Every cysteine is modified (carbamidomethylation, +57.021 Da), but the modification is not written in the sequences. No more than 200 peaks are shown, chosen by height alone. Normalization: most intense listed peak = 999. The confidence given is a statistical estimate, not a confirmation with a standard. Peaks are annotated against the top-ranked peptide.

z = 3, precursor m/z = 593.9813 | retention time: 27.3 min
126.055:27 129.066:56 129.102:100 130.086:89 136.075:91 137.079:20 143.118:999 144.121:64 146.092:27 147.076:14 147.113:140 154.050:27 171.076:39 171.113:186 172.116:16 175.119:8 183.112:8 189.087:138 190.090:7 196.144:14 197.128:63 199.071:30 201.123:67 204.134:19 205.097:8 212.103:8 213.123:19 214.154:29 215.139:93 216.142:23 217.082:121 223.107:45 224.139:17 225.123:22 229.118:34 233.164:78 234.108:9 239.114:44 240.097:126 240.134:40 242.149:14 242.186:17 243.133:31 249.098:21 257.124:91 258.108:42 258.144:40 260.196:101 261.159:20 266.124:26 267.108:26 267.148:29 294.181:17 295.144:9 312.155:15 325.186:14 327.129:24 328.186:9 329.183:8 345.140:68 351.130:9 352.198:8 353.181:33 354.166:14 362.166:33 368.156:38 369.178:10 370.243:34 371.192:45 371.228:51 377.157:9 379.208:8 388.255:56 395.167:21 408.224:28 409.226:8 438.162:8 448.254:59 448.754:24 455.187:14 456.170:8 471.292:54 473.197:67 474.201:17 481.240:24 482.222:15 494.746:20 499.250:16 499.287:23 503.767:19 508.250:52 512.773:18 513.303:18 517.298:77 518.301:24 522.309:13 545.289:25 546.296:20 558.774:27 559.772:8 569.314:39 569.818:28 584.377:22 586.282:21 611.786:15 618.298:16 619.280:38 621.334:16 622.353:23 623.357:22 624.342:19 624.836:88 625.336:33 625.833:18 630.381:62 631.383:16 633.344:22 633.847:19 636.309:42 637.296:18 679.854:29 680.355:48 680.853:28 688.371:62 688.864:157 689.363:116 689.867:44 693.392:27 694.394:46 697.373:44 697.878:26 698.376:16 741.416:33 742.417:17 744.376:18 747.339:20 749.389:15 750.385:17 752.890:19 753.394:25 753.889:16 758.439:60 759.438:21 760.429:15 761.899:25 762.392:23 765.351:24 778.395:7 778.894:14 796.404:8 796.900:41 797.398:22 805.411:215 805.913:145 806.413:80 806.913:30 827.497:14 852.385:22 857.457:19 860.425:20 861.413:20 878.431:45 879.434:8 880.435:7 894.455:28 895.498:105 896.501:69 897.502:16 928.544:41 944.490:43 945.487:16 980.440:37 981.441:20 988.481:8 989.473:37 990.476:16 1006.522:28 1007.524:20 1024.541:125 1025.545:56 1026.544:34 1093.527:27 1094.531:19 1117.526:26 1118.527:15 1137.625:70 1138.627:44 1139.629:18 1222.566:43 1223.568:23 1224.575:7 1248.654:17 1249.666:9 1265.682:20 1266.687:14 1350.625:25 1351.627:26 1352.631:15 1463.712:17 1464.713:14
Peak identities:
- y1 +K, 147.113
- y2 +I, 260.196
- y3 +Q, 388.255
- y4 +E, 517.298
- y5 +L, 630.381
- y6 +Q, 758.439
- y7 +H, 895.498
- y7^2, 448.254
- y8 +E, 1024.541
- y8^2, 512.773
- y9 +I, 1137.625
- y9^2, 569.314
- y10 +Q, 1265.682
- y10^2, 633.344
- y11^2 +Q, 697.373
- y12^2 +E, 761.899
- y13^2 +S, 805.411
- b2 +GI, 171.113
- b3 +S, 258.144
- y1-H2O, 129.102
- y1-NH3, 130.086
- y2-H2O, 242.186
- y3-H2O, 370.243
- y3-NH3, 371.228
- y4-H2O, 499.287
- y6-NH3, 741.416
- y8-H2O, 1006.522
- y8-H2O^2, 503.767
- y10-NH3, 1248.654
- y10-H2O^2, 624.342
- y10-NH3^2, 624.836
- y11-H2O^2, 688.371
- y11-NH3^2, 688.864
- y12-H2O^2, 752.890
- y13-H2O^2, 796.404
- y13-NH3^2, 796.900
- b3-H2O, 240.134
- b4-H2O, 369.178
- a2, 143.118
- int. IS-H2O, 183.112
- int. SE-CO, 189.087
- int. SE-H2O, 199.071
- int. IS, 201.123
- int. QI-CO, 214.154
- int. IE-CO, 215.139
- int. SE, 217.082
- int. IE-H2O, 225.123
- int. EH-CO, 239.114
- int. EQ-H2O, 240.097
- int. QI, 242.149
- int. IE, 243.133
- int. EH-H2O, 249.098
- int. QQ, 257.124
- int. EQ, 258.108
- int. HQ, 266.124
- int. EH, 267.108
- int. SEQ-H2O, 327.129
- int. SEQ, 345.140
- int. QIE-H2O, 353.181
- int. QIE, 371.192
- int. EHQ-H2O, 377.157
- int. HQL, 379.208
- int. EHQ, 395.167
- int. SEQQ, 473.197
- int. EQQI, 499.250
- int. QIEH, 508.250
- a2+i, 144.121
- b2+i, 172.116
- int. SE-CO+i, 190.090
- int. IE-CO+i, 216.142
- y7^2+i, 448.754
- int. SEQQ+i, 474.201
- y4+i, 518.301
- y9^2+i, 569.818
- y10-NH3^2+i, 625.336
- y10-NH3^2+2i, 625.833
- y5+i, 631.383
- y10^2+i, 633.847
- y11-NH3^2+i, 689.363
- y11-NH3^2+2i, 689.867
- y11^2+i, 697.878
- y11^2+2i, 698.376
- y6-NH3+i, 742.417
- y12-H2O^2+i, 753.394
- y12-H2O^2+2i, 753.889
- y6+i, 759.438
- y13-NH3^2+i, 797.398
- y13^2+i, 805.913
- y13^2+2i, 806.413
- y13^2+3i, 806.913
- y7+i, 896.501
- y7+2i, 897.502
- y8-H2O+i, 1007.524
- y8+i, 1025.545
- y8+2i, 1026.544
- y9+i, 1138.627
- y9+2i, 1139.629
- y10-NH3+i, 1249.666
- y10+i, 1266.687
Candidate sequences:
* GISEQQIEHQLEQIK	0.99
Formula: C76H126N22O27
Precursor mass error: +3.3 ppm
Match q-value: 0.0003

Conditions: Proteins were cut into peptides with trypsin. Data were collected with HCD fragmentation on Q Exactive.